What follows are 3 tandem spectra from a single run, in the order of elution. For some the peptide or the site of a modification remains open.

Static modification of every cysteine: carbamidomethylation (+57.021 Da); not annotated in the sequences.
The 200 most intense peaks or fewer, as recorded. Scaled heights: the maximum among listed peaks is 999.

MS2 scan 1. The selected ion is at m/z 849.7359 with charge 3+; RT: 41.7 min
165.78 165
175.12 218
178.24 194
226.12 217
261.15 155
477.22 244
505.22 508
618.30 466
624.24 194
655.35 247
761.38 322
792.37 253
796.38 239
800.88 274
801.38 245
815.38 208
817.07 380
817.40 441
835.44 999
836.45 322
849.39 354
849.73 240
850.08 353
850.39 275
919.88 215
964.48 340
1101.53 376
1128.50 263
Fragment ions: y1+ (175.12), a4+ (477.22), b4+ (505.22), b5+ (618.30), y13++ (761.38), b13++ (792.37), prec-H3PO4+++ (817.07), prec-H3PO4+++ M+1 (817.40), y7+ (835.44), y7+ M+1 (836.45), prec+++ (849.73), y8+ (964.48), y9+ (1101.53)
Proposed peptide: (-17.03)-QQQHLLQS(+79.97)PVSHHEPESPHLR (90%)

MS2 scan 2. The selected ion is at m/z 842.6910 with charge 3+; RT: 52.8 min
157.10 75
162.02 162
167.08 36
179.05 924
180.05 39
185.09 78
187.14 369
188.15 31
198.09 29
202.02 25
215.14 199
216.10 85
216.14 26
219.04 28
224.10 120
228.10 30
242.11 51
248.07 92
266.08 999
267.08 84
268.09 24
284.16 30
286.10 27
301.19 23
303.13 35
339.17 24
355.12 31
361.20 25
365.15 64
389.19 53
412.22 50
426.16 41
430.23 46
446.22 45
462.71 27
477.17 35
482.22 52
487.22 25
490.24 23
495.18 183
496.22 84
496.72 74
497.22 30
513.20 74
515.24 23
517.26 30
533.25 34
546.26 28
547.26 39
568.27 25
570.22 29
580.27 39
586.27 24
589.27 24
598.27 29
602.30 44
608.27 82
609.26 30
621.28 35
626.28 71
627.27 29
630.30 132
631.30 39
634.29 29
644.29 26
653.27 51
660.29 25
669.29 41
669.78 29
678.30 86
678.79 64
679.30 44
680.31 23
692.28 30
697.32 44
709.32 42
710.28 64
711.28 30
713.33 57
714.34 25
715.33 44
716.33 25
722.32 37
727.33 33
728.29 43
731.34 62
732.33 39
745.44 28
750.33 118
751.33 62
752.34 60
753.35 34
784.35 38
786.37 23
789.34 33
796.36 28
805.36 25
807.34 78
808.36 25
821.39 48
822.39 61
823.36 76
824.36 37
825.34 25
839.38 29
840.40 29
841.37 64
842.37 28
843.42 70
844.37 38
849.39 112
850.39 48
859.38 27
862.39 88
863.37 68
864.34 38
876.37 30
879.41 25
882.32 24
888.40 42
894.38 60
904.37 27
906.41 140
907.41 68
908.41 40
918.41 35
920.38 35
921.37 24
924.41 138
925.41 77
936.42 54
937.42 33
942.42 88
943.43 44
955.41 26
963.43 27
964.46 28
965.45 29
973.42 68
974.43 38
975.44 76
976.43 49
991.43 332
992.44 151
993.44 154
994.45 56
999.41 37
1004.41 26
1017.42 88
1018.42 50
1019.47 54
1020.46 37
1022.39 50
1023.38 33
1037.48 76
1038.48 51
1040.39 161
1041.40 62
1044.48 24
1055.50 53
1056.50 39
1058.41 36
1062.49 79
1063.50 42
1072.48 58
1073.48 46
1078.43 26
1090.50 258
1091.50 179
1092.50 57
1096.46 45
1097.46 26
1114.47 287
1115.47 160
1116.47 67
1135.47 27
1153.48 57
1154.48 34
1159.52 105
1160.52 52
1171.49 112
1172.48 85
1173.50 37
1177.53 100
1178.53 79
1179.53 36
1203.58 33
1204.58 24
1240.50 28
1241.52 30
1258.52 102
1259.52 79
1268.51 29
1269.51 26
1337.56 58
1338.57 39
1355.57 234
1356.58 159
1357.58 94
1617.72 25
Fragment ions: int PS-CO (157.10), int PS-H2O (167.08), y1+ (179.05), y1+ M+1 (180.05), int PS (185.09), a2+ (187.14), a2+ M+1 (188.15), int SQ-H2O (198.09), b2+ (215.14), int SQ (216.10), b2+ M+1 (216.14), int PSG-H2O (224.10), int PSG (242.11), y2-H2O+ (248.07), y2+ (266.08), y2+ M+1 (267.08), y2+ M+2 (268.09), b3-H2O+ (284.16), int SQS (303.13), int PSGP (339.17), y3+ (365.15), int PPGH (389.19), b4-H2O+ (412.22), b4+ (430.23), int PPGHT (490.24), b5+ (517.26), int PPGHTM (621.28), int PGHTME (653.27), y13++ (678.30), b7-H3PO4+ (715.33), b7-H3PO4+ M+1 (716.33), b9-H3PO4+ (859.38), b8-H2O+ (882.32), b19-H2O++ (942.42), y9-H2O+ (999.41), y9+ (1017.42), y9+ M+1 (1018.42), b10-H2O+ (1040.39), b10-H2O+ M+1 (1041.40), b10+ (1058.41), y10-H2O+ (1096.46), y10-H2O+ M+1 (1097.46), y10+ (1114.47), y10+ M+1 (1115.47), y10+ M+2 (1116.47), b11-H2O+ (1153.48), b11-H2O+ M+1 (1154.48), b11+ (1171.49), b11+ M+1 (1172.48), y12-H2O+ (1240.50), y12+ (1258.52), y12+ M+1 (1259.52), b13-H2O+ (1337.56), b13-H2O+ M+1 (1338.57), b13+ (1355.57), b13+ M+1 (1356.58), b13+ M+2 (1357.58)
Proposed peptide: TLSQSS(+79.97)ESGTLPSGPPGHTMEVSC (55%); TLSQSSES(+79.97)GTLPSGPPGHTMEVSC (25%); TLSQSSESGT(+79.97)LPSGPPGHTMEVSC (10%); TLSQS(+79.97)SESGTLPSGPPGHTMEVSC (5%)

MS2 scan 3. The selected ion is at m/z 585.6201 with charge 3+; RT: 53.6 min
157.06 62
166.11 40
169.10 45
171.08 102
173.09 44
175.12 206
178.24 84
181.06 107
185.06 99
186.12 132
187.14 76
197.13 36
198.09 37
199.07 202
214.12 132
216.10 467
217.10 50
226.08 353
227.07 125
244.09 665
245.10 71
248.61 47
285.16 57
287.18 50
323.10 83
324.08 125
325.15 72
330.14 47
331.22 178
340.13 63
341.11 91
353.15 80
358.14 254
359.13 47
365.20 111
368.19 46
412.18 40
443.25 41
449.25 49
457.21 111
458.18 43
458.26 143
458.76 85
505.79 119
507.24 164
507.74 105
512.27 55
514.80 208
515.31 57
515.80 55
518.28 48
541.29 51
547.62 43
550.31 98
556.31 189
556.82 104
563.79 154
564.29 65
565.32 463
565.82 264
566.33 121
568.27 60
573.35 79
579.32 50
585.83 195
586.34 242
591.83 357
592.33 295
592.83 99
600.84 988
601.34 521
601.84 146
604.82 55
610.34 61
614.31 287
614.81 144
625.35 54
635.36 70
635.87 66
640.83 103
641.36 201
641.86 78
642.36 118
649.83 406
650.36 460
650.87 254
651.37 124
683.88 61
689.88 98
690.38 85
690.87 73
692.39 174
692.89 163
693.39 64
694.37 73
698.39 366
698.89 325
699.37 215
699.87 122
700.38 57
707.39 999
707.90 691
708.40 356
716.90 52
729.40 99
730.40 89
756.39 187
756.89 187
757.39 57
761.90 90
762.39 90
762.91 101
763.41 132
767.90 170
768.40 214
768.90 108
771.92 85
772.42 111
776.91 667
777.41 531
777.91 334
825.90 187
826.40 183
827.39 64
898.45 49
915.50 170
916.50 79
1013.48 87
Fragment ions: y2++ (166.11), int AT (173.09), y1+ (175.12), int NV-CO (186.12), int NV (214.12), a2+ (216.10), a2+ M+1 (217.10), b2-H2O+ (226.08), b2-NH3+ (227.07), b2+ (244.09), b2+ M+1 (245.10), int NVA (285.16), y4++ (287.18), a3+ (330.14), y2+ (331.22), b3-H2O+ (340.13), b3-NH3+ (341.11), b3+ (358.14), y6-H3PO4++ (365.20), b4+ (457.21), y8-H3PO4++ (458.26), y8-H3PO4++ M+1 (458.76), y8++ (507.24), y8++ M+1 (507.74), y9-H3PO4++ (514.80), y4-NH3+ (556.31), y9++ (563.79), y9++ M+1 (564.29), y10-H3PO4++ (565.32), y10-H3PO4++ M+1 (565.82), y10-H3PO4++ M+2 (566.33), y4+ (573.35), y11-H3PO4++ (600.84), y11-H3PO4++ M+1 (601.34), y11-H3PO4++ M+2 (601.84), y10++ (614.31), y10++ M+1 (614.81), y11-H2O++ (640.83), y11++ (649.83), y12++ (699.37), y12++ M+1 (699.87), y13-H3PO4++ (707.39), y13-H3PO4++ M+1 (707.90), y13-H3PO4++ M+2 (708.40), y6-H3PO4+ (729.40), y6-H3PO4+ M+1 (730.40), y13++ (756.39), y13++ M+1 (756.89), y13++ M+2 (757.39), y14-H3PO4++ (771.92), y14-H3PO4++ M+1 (772.42), y8-H3PO4+ (915.50), y8-H3PO4+ M+1 (916.50), y8+ (1013.48)
Proposed peptide: NENVATLSVSS(+79.97)LERR (45%); NENVATLSVS(+79.97)SLERR (45%)

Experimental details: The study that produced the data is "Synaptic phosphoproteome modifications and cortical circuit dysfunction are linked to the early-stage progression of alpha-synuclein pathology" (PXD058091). Source organism: Mus musculus. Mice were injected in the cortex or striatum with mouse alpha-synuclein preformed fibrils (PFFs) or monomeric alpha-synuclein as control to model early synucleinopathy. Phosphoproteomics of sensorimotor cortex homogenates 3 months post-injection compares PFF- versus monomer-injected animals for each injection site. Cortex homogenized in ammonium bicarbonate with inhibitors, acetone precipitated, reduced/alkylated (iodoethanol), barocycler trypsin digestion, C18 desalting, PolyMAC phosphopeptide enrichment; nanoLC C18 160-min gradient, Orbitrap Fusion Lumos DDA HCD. Conditions of this sample: strain: C57; material: sensorimotor cortex homogenate; treatment: alpha-synuclein preformed fibrils; time: 3 months post-injection; extract: phosphopeptide enrichment (PolyMAC). Digestion protease: trypsin. MS instrument: Orbitrap Fusion Lumos | fragmentation: HCD.